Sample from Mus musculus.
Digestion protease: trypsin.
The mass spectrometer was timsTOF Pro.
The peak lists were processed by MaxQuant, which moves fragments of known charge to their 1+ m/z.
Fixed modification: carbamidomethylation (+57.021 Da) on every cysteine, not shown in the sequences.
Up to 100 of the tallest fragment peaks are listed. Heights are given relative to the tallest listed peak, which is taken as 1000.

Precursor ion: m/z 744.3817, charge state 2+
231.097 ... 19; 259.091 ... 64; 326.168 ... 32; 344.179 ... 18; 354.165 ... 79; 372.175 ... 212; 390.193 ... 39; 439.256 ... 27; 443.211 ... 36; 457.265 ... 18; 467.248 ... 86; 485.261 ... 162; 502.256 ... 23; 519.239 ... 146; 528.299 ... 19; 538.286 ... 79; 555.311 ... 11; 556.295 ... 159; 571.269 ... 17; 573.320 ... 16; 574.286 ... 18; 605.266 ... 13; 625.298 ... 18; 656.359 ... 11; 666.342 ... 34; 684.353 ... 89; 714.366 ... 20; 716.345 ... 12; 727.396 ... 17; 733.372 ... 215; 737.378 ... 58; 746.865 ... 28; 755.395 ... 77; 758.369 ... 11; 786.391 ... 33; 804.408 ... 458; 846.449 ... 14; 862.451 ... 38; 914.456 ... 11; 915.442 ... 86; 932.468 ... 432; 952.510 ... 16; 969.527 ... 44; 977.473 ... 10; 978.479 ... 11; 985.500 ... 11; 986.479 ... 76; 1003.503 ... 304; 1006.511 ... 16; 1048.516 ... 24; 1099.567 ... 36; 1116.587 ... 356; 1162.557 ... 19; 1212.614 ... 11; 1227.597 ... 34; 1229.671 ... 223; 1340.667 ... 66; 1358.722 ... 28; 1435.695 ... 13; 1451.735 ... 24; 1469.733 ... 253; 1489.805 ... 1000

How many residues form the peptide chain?
Peptide length = 12 residues.

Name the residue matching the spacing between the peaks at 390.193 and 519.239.
The gap equals 129.046 and corresponds to glutamate (E), which has a residue mass of 129.043.

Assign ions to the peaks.
804.408 (y(6)), 932.468 (y(7)), 1116.587 (y(9)), 1003.503 (y(8)), 1229.671 (y(10)), 733.372 (y(5)), 372.175 (b(3)), 485.261 (b(4)), 556.295 (b(5)), 519.239 (y(4)), 684.353 (b(6)), 467.248 (b(4)-H2O), 915.442 (y(7)-NH3), 354.165 (b(3)-H2O), 538.286 (b(5)-H2O), 755.395 (b(7)), 986.479 (y(8)-NH3), 259.091 (b(2)), 737.378 (b(7)-H2O), 969.527 (b(8)), 390.193 (y(3)), 1099.567 (y(9)-NH3), 666.342 (b(6)-H2O), 786.391 (y(6)-H2O), 1358.722 (y(11)), 502.256 (y(8)++), 528.299 (a(5)), 231.097 (a(2)), 457.265 (a(4)), 344.179 (a(3)), 727.396 (a(7)), 716.345 (y(5)-NH3), 656.359 (a(6)), 1212.614 (b(10)), 914.456 (y(7)-H2O), 985.500 (y(8)-H2O)

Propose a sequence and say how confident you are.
{"EEILAQAK(hib)ENEK": "90%"}